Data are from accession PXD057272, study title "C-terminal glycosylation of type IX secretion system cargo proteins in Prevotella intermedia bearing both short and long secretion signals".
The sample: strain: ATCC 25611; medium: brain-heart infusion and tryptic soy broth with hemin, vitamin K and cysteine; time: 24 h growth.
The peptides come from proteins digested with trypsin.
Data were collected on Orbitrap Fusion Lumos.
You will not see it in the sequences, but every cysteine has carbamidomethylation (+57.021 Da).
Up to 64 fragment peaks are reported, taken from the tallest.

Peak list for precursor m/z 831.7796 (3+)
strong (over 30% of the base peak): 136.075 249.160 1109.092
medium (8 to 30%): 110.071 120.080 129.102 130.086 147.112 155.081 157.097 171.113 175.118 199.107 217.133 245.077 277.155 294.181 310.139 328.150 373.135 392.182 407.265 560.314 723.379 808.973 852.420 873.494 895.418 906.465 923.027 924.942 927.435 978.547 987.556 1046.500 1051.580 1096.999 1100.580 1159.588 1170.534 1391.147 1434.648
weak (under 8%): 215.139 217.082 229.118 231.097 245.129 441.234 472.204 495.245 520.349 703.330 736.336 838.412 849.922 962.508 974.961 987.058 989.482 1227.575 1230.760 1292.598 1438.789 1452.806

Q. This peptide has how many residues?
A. Number of residues: 20.

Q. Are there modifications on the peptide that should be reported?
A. No reportable modification.

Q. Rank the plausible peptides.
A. YIDEQVEEEKNVRDILLLFK, 99%

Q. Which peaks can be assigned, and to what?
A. 147.11 is y1; 294.18 is y2; 407.27 is y3; 520.35 is y4; 1230.76 is y10; 808.97 is y13++; 873.49 is y14++; 923.03 is y15++; 987.06 is y16++; 1051.58 is y17++; 1109.09 is y18++; 277.16 is b2; 392.18 is b3; 1100.58 is b18++; 129.10 is y1-H2O; 130.09 is y1-NH3; 978.55 is y16-NH3++; 249.16 is a2; 217.08 is int. DE-CO; 229.12 is int. ID; 245.08 is int. DE; 373.14 is int. DEQ; 472.20 is int. DEQV; 120.08 is imm. F; 136.08 is imm. Y; 987.56 is y16++ isotope
Likely also present: VGSGPFPTELFDETGDKLCDLGHEYGAVTGR, charge 4, m/z 831.89; its peaks: 157.10 is b2; 175.12 is y1; 560.31 is y6; 723.38 is y7; 852.42 is y8; 989.48 is y9; 1046.50 is y10; 1159.59 is y11; 1434.65 is y13